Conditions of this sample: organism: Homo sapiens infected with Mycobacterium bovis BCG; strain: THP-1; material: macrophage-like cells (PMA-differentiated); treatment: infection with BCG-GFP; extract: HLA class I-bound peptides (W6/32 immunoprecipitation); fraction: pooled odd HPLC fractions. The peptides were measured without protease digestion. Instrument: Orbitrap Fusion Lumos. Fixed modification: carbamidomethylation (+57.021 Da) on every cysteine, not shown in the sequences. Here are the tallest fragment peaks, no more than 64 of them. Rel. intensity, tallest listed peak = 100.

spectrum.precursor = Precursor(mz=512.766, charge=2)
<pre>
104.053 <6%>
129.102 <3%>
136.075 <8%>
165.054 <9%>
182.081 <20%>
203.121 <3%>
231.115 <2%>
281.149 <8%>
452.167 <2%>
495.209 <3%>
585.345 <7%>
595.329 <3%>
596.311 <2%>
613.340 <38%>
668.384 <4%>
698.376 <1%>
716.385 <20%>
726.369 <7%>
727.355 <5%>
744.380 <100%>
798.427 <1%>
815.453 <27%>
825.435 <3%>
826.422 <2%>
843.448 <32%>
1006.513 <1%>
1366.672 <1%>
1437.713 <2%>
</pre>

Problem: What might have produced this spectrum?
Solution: QARASVMVY
Confidence: very strong
Competing matches: n/a

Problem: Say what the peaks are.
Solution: 104.053 [Imm-M], 136.075 [Imm-Y], 182.081 [y1], 203.121 [internal VM-CO], 231.115 [internal VM], 281.149 [y2], 585.345 [a6], 595.329 [b6-H2O], 596.311 [b6-NH3], 613.340 [b6], 716.385 [a7], 726.369 [b7-H2O], 727.355 [b7-NH3], 744.380 [b7], 815.453 [a8], 826.422 [b8-NH3], 843.448 [b8]

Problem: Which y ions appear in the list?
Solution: y1 and y2.